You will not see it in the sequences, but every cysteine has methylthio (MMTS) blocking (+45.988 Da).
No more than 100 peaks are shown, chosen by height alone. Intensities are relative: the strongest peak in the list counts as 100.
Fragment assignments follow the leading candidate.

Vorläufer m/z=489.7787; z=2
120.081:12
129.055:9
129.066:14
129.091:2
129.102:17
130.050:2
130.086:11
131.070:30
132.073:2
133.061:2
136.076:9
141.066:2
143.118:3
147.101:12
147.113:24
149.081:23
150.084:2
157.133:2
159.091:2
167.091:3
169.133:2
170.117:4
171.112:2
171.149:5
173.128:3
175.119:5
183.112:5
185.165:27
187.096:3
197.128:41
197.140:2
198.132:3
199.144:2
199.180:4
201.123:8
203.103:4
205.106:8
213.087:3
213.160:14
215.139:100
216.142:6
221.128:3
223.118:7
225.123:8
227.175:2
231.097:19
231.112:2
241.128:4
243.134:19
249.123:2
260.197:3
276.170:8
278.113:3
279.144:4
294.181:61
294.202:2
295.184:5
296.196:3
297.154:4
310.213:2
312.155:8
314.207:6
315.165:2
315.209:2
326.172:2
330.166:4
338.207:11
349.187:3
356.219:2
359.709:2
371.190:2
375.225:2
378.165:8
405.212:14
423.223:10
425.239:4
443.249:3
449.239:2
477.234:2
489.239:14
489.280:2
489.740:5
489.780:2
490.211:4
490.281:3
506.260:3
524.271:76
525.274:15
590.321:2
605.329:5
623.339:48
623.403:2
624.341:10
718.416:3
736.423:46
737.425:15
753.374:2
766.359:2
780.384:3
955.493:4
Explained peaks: 215.139 a2+; 524.271 y4+; 294.181 y2+; 623.339 y5+; 736.423 y6+; 185.165 internal LV-CO; 147.113 y1+; 231.097 internal TE; 243.134 b2+; 129.102 y1-H2O+; 737.425 y6+ isotope; 525.274 y4+ isotope; 213.160 internal LV; 405.212 y3-H2O+; 120.081 F immonium; 338.207 b3-H2O+; 130.086 y1-NH3+; 624.341 y5+ isotope; 423.223 y3+; 312.155 internal VTE-H2O; 201.123 internal VT; 225.123 b2-H2O+; 276.170 y2-H2O+; 378.165 internal TEF; 314.207 internal LVT; 216.142 a2+ isotope; 295.184 y2+ isotope; 183.112 internal VT-H2O; 605.329 y5-H2O+; 330.166 internal VTE; 203.103 internal TE-CO; 199.180 internal IL-CO; 296.196 internal LVT-H2O; 443.249 internal LVTE; 173.128 internal VT-CO; 718.416 y6-H2O+; 213.087 internal TE-H2O; 506.260 y4-H2O+; 477.234 internal VTEF; 359.709 y6-H2O++; 315.209 internal LVT isotope; 489.780 precursor++; 227.175 internal IL; 356.219 b3+
Interpretation: EILVTEFK
Certainty: 99%
Alternative assignments: none close
PTMs: none
Chemical formula: C46H75N9O14
Monoisotopic mass: 977.5433 Da
Error: -0.5 ppm
Explained intensity: 70%
Bond coverage: 6 of 7
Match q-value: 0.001
Protein: Patatin (AXG93_3943s1250, A0A176WD98)
Protein positions: 135-142
Organism: Marchantia polymorpha

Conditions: This sample is of Marchantia polymorpha origin. Peptides were produced with trypsin as the protease. These are HCD spectra acquired on Orbitrap Exploris 480.